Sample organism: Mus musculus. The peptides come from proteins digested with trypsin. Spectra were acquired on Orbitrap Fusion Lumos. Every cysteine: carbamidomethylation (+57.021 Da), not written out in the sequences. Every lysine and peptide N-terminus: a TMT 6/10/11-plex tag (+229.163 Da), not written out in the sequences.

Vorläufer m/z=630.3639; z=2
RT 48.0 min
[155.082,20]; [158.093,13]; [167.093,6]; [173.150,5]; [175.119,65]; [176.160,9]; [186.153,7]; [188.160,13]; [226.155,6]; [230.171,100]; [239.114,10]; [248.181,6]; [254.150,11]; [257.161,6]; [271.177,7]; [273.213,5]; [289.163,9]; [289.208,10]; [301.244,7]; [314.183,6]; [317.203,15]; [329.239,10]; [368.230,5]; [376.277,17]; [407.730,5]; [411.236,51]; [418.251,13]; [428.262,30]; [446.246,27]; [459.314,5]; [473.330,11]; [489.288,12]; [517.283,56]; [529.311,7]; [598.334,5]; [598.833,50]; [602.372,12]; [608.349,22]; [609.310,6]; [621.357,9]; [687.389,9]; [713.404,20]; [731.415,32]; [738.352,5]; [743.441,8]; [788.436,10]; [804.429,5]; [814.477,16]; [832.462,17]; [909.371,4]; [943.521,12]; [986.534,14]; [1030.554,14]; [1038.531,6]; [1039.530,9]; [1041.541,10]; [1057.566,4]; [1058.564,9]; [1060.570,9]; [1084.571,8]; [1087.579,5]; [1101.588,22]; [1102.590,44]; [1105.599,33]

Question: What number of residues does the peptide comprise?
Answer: It has 10 residues.

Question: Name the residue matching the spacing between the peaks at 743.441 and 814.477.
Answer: A residue mass of 71.037, that of alanine (A), matches the observed gap of 71.036.

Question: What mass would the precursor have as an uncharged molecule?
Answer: 1258.713 Da; that is (m/z − 1.00728) times 2.

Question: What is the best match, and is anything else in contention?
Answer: SEAITTPGVR
How sure: 0.99

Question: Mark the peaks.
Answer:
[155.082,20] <int(PG)>; [158.093,13] <y1-NH3>; [167.093,6] <?>; [173.150,5] <?>; [175.119,65] <y1>; [176.160,9] <?>; [186.153,7] <?>; [188.160,13] <?>; [226.155,6] <?>; [230.171,100] <cleaved tag>; [239.114,10] <?>; [248.181,6] <?>; [254.150,11] <int(PGV)>; [257.161,6] <y2-NH3>; [271.177,7] <?>; [273.213,5] <?>; [289.163,9] <?>; [289.208,10] <a1>; [301.244,7] <?>; [314.183,6] <y3-NH3>; [317.203,15] <b1>; [329.239,10] <?>; [368.230,5] <?>; [376.277,17] <?>; [407.730,5] <?>; [411.236,51] <y4-NH3>; [418.251,13] <a2>; [428.262,30] <y4>; [446.246,27] <b2>; [459.314,5] <?>; [473.330,11] <?>; [489.288,12] <a3>; [517.283,56] <b3>; [529.311,7] <y5>; [598.334,5] <?>; [598.833,50] <?>; [602.372,12] <?>; [608.349,22] <?>; [609.310,6] <?>; [621.357,9] <parent-H2O 2+>; [687.389,9] <?>; [713.404,20] <b5-H2O>; [731.415,32] <b5>; [738.352,5] <?>; [743.441,8] <y7>; [788.436,10] <?>; [804.429,5] <?>; [814.477,16] <y8>; [832.462,17] <b6>; [909.371,4] <?>; [943.521,12] <y9>; [986.534,14] <b8>; [1030.554,14] <?>; [1038.531,6] <?>; [1039.530,9] <?>; [1041.541,10] <?>; [1057.566,4] <?>; [1058.564,9] <?>; [1060.570,9] <?>; [1084.571,8] <?>; [1087.579,5] <?>; [1101.588,22] <?>; [1102.590,44] <?>; [1105.599,33] <?>

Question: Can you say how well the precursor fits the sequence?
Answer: The theoretical m/z is 630.3615, which gives an error of +3.8 ppm.

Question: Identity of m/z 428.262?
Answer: Peak m/z 428.262 -> y4: the last 4 residues (PGVR), charge 1+.

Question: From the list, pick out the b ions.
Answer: b1, b2, b3, b5, b6 and b8.

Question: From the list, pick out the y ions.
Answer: y1, y4, y5, y7, y8 and y9.